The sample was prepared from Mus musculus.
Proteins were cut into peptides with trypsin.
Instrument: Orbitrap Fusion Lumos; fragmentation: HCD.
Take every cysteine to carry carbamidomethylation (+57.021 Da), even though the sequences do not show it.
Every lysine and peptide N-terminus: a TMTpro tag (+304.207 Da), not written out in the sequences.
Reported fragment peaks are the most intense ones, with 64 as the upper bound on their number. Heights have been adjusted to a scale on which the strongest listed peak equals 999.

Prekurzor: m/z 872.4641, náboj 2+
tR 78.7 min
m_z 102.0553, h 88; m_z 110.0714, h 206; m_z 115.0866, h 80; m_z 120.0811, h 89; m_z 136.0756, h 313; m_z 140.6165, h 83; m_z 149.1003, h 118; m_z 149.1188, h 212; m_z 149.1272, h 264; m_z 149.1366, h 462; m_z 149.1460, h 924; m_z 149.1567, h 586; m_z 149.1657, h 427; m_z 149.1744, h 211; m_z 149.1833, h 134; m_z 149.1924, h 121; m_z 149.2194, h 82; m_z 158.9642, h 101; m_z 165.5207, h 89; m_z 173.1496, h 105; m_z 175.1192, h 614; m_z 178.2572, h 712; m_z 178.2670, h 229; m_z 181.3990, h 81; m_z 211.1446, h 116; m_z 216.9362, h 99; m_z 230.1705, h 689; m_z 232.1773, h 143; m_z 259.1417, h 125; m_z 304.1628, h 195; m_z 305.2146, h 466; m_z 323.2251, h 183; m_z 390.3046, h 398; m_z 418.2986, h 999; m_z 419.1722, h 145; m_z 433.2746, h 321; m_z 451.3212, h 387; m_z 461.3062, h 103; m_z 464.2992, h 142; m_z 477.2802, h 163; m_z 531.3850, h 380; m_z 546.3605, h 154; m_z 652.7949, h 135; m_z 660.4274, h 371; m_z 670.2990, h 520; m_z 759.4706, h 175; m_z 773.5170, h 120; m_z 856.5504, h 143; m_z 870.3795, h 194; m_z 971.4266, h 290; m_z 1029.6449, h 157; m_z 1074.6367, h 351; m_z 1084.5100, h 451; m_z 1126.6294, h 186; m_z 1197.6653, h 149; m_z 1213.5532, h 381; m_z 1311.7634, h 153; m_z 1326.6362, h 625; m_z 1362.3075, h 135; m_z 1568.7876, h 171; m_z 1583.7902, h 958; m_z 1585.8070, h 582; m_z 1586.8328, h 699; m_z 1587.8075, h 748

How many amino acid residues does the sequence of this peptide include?
Residue count: 12.

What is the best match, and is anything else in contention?
#1 LIELTAEYACTR: 0.90

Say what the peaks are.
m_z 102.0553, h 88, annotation immonium E; m_z 110.0714, h 206, annotation ?; m_z 115.0866, h 80, annotation ?; m_z 120.0811, h 89, annotation ?; m_z 136.0756, h 313, annotation immonium Y; m_z 140.6165, h 83, annotation ?; m_z 149.1003, h 118, annotation ?; m_z 149.1188, h 212, annotation ?; m_z 149.1272, h 264, annotation ?; m_z 149.1366, h 462, annotation ?; m_z 149.1460, h 924, annotation ?; m_z 149.1567, h 586, annotation ?; m_z 149.1657, h 427, annotation ?; m_z 149.1744, h 211, annotation ?; m_z 149.1833, h 134, annotation ?; m_z 149.1924, h 121, annotation ?; m_z 149.2194, h 82, annotation ?; m_z 158.9642, h 101, annotation ?; m_z 165.5207, h 89, annotation ?; m_z 173.1496, h 105, annotation ?; m_z 175.1192, h 614, annotation y1; m_z 178.2572, h 712, annotation ?; m_z 178.2670, h 229, annotation ?; m_z 181.3990, h 81, annotation ?; m_z 211.1446, h 116, annotation ?; m_z 216.9362, h 99, annotation ?; m_z 230.1705, h 689, annotation ?; m_z 232.1773, h 143, annotation ?; m_z 259.1417, h 125, annotation y2-17; m_z 304.1628, h 195, annotation ?; m_z 305.2146, h 466, annotation cleaved tag; m_z 323.2251, h 183, annotation ?; m_z 390.3046, h 398, annotation a1; m_z 418.2986, h 999, annotation b1; m_z 419.1722, h 145, annotation y3-17; m_z 433.2746, h 321, annotation ?; m_z 451.3212, h 387, annotation ?; m_z 461.3062, h 103, annotation ?; m_z 464.2992, h 142, annotation ?; m_z 477.2802, h 163, annotation ?; m_z 531.3850, h 380, annotation b2; m_z 546.3605, h 154, annotation ?; m_z 652.7949, h 135, annotation ?; m_z 660.4274, h 371, annotation b3; m_z 670.2990, h 520, annotation y5; m_z 759.4706, h 175, annotation ?; m_z 773.5170, h 120, annotation b4; m_z 856.5504, h 143, annotation b5-18; m_z 870.3795, h 194, annotation y7; m_z 971.4266, h 290, annotation y8; m_z 1029.6449, h 157, annotation ?; m_z 1074.6367, h 351, annotation b7; m_z 1084.5100, h 451, annotation y9; m_z 1126.6294, h 186, annotation ?; m_z 1197.6653, h 149, annotation ?; m_z 1213.5532, h 381, annotation y10; m_z 1311.7634, h 153, annotation ?; m_z 1326.6362, h 625, annotation y11; m_z 1362.3075, h 135, annotation ?; m_z 1568.7876, h 171, annotation ?; m_z 1583.7902, h 958, annotation ?; m_z 1585.8070, h 582, annotation ?; m_z 1586.8328, h 699, annotation ?; m_z 1587.8075, h 748, annotation ?

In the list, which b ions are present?
b1, b2, b3, b4 and b7.